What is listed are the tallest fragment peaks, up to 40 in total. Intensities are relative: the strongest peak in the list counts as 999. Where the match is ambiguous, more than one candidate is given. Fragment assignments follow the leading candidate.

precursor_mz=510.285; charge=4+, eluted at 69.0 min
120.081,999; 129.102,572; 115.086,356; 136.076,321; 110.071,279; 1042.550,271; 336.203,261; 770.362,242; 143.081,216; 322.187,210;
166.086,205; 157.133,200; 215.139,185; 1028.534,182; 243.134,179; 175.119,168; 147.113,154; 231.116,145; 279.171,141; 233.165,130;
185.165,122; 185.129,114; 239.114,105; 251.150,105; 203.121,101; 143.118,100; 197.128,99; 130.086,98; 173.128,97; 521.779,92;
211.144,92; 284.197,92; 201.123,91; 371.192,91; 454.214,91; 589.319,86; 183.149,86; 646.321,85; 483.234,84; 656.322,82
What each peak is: -
Matches: unidentified

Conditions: The proteins had been digested by trypsin. The instrument in this experiment was Orbitrap Exploris 480; ions were fragmented by HCD.